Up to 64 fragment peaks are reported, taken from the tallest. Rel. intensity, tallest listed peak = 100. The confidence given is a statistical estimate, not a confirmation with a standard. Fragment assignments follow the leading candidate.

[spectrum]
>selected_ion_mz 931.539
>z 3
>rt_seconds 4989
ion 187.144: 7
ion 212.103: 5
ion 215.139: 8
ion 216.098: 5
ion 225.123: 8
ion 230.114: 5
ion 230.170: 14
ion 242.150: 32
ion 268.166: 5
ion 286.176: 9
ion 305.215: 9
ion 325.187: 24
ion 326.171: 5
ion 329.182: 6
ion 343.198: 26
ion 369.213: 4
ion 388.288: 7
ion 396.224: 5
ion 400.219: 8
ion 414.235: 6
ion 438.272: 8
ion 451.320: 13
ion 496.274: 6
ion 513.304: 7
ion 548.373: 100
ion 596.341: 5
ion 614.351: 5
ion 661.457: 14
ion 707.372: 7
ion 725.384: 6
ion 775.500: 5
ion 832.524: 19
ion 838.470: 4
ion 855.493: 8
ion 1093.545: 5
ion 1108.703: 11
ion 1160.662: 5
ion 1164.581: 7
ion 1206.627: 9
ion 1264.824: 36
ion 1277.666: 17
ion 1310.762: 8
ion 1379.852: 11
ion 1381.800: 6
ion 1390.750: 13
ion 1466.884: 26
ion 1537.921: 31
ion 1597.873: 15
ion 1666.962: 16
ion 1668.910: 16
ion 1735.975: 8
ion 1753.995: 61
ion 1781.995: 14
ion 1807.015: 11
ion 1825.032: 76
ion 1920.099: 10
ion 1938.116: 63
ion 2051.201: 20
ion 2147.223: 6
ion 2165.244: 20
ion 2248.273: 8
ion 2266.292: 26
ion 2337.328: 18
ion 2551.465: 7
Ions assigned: 451.320 y1, 548.373 y2, 661.457 y3, 775.500 y4, 832.524 y5, 1264.824 y6, 1379.852 y7, 1466.884 y8, 1537.921 y9, 1666.962 y10, 1753.995 y11, 1825.032 y12, 1938.116 y13, 2051.201 y14, 2165.244 y15, 2266.292 y16, 2337.328 y17, 2551.465 y19, 242.150 b2, 343.198 b3, 855.493 b8, 1735.975 y11-H2O, 1807.015 y12-H2O, 1920.099 y13-H2O, 2147.223 y15-H2O, 2248.273 y16-H2O, 1160.662 y17-NH3++, 225.123 b2-NH3, 325.187 b3-H2O, 326.171 b3-NH3, 438.272 b4-H2O, 725.384 b7-NH3, 838.470 b8-NH3, 187.144 int. TL-CO, 212.103 int. QT-H2O, 215.139 int. TL, 216.098 int. TN, 230.114 int. QT, 268.166 int. TLA-H2O, 286.176 int. TLA, 329.182 int. TNL, 400.219 int. LATN, 414.235 int. QTLA, 305.215 cleaved tag
Best match: LQTLATNLLASEASDK(+304.21)GNLPK(+304.21)
Assignment confidence: very strong
Formula: C110[13C]14H212N28[15N]4O39 | Explained intensity: 82% | Backbone bonds with an ion: 19 of 20 | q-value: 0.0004 | Species: Rattus norvegicus | Order taken from the database: L1-Q2

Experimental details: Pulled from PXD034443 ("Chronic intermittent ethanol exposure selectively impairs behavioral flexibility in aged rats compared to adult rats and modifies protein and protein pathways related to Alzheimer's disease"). The sample was taken from Rattus norvegicus. Enzymatic digestion was performed using trypsin. What were the spectra measured on? Q Exactive HF.